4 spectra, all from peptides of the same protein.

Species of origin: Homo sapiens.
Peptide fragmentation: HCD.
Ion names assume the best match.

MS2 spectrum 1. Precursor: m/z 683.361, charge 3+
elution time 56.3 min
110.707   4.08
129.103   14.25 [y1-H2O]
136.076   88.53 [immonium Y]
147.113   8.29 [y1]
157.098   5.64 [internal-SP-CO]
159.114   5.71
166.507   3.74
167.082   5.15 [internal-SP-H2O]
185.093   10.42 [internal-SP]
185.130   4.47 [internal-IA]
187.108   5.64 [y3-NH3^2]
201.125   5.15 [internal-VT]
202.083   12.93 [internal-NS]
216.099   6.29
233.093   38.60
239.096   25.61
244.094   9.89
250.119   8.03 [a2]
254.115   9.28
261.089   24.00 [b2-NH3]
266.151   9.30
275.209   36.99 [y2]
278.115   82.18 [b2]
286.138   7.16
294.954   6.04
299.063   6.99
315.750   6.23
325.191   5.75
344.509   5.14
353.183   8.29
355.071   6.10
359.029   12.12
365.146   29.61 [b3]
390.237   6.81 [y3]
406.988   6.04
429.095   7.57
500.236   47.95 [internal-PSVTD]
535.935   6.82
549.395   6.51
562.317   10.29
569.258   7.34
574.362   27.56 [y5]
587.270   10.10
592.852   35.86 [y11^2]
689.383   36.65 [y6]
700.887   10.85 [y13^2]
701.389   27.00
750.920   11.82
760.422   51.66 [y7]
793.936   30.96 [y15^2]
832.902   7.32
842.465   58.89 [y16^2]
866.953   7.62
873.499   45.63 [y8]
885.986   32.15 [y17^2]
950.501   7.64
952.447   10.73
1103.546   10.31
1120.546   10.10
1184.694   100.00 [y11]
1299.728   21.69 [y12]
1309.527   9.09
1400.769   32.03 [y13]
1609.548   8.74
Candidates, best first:
  YNSPSVTDPTLIADALDKK (0.99)

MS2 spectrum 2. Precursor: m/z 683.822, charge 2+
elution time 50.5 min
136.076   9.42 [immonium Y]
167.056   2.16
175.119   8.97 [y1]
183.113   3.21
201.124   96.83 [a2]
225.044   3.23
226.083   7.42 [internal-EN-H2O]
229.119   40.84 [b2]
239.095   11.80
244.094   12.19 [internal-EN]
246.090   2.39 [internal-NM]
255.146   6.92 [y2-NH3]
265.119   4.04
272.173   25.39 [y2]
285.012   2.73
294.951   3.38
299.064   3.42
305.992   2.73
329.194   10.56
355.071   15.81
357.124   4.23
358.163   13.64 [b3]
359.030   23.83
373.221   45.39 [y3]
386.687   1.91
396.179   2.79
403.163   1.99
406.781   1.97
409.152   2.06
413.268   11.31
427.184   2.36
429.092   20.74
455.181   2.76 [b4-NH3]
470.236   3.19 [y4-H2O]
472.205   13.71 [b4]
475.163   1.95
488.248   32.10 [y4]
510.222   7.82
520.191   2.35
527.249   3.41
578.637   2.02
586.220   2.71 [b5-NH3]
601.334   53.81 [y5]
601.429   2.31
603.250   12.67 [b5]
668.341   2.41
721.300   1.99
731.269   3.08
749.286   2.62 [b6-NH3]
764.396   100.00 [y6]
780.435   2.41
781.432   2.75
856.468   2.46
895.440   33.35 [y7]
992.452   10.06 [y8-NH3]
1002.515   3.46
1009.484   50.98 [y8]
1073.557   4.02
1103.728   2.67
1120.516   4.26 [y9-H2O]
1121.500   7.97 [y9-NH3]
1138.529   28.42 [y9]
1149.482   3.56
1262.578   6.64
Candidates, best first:
  DLENMYLDTPR (0.99)

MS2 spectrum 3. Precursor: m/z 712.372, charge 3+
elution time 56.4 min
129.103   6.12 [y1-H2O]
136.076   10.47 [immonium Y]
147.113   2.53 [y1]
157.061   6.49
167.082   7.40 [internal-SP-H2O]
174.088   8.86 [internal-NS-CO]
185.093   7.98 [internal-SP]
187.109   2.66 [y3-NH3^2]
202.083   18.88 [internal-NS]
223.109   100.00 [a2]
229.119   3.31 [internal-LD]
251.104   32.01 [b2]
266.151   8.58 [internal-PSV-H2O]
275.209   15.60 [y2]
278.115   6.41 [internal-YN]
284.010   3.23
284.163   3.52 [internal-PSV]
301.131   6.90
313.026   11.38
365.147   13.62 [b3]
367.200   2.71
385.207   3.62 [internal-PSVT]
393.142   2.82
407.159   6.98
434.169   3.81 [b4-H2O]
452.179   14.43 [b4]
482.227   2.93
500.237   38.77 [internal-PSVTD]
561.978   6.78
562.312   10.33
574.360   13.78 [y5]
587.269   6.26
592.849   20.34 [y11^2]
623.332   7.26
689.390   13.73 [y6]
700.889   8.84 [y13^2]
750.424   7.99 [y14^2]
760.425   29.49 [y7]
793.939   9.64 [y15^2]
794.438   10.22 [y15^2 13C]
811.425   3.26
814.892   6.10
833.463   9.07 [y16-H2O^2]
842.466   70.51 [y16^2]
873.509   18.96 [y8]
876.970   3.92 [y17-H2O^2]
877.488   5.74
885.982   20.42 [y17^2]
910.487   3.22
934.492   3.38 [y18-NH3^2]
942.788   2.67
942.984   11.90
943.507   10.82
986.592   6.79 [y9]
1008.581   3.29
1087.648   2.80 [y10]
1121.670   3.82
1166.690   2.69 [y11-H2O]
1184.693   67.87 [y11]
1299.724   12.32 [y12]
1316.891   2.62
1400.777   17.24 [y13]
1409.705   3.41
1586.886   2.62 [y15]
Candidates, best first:
  SYNSPSVTDPTLIADALDKK (0.99)

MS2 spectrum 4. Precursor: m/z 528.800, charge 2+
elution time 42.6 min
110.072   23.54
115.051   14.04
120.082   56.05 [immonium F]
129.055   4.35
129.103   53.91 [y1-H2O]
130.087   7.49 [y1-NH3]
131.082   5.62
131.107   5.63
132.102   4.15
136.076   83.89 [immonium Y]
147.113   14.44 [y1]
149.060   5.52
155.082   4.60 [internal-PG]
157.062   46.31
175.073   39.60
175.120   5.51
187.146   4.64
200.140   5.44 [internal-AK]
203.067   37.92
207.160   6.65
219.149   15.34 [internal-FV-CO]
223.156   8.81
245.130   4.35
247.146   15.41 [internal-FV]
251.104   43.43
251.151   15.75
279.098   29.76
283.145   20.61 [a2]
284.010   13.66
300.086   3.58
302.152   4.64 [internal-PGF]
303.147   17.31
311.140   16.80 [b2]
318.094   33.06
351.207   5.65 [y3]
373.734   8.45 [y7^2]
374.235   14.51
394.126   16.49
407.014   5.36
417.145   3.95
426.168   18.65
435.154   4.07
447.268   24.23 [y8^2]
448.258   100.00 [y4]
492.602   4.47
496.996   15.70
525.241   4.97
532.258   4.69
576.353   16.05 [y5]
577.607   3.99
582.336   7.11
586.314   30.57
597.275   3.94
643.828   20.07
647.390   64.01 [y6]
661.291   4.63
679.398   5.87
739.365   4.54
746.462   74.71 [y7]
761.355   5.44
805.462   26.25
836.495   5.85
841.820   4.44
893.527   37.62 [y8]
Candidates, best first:
  YFVAKPGFK (0.99)

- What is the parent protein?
  Platelet-derived growth factor D (PDGFD, Q9GZP0).

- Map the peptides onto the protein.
  YFVAKPGFK (156-164), SYNSPSVTDPTLIADALDKK (194-213), YNSPSVTDPTLIADALDKK (195-213), DLENMYLDTPR (235-245).

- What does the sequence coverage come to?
  Together they cover 40 out of 370 residues (11%).